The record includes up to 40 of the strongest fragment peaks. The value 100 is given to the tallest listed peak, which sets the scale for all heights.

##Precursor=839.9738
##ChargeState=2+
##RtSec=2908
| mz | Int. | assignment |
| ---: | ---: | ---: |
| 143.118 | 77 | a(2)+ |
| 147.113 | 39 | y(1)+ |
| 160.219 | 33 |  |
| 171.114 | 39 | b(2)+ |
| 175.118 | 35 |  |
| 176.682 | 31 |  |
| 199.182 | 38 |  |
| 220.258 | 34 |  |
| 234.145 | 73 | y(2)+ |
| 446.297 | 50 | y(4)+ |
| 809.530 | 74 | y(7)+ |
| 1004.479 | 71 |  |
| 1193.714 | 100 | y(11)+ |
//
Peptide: GLEDAGDLVLHIVLSK, 90%
Modified residues: none; Monoisotopic mass: 1677.9301 Da; Matched intensity: 65%; Cleavages seen: 6 of 15; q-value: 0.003; Neutral mass: 1677.933 Da; Residues whose order the peaks leave open: G1-L2, E3-A5, G6-V9, L10-I12, V13-L14

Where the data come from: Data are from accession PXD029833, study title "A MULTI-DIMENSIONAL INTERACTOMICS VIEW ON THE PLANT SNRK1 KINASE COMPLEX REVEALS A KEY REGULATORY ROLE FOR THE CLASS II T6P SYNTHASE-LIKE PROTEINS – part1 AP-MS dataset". The sample was obtained from Arabidopsis thaliana. The digesting enzyme was trypsin.